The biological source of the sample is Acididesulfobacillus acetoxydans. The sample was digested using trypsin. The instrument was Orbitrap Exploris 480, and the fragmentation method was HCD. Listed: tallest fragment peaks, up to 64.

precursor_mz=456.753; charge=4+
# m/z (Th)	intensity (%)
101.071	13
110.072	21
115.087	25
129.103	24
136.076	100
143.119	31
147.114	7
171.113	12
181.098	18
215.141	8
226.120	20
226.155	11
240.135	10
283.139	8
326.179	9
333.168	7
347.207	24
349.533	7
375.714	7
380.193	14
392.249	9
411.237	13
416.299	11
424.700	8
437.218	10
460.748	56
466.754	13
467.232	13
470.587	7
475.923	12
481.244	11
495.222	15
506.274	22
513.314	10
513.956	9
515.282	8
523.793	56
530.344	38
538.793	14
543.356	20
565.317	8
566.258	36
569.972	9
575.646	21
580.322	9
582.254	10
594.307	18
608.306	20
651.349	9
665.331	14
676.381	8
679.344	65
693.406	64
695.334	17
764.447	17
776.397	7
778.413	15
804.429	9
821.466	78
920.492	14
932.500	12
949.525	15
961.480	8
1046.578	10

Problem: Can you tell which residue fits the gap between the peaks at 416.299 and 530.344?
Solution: Gap: 114.045 | Match: asparagine (N) | Residue mass: 114.043

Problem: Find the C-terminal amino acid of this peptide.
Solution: That is lysine (K).

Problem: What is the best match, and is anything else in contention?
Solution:
- VADLHEIPQGAYNIRK (prob. 99%)

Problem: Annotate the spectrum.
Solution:
101.07	immonium Q
110.07	immonium H
129.10	y1-H2O
136.08	immonium Y
143.12	a2
147.11	y1
171.11	b2
226.12	internal PQ
283.14	internal PQG
333.17	b6++
347.21	y5++
349.53	y9+++
380.19	internal LHE
411.24	y7++
416.30	y3
437.22	internal ADLH
466.75	y8-NH3++
475.92	y12+++
495.22	internal DLHE
513.31	y4-NH3
515.28	y9-NH3++
523.79	y9++
530.34	y4
575.65	y15+++
665.33	b6
676.38	y5-NH3
693.41	y5
764.45	y6
778.41	b7
821.47	y7
932.50	y8-NH3
949.53	y8
1046.58	y9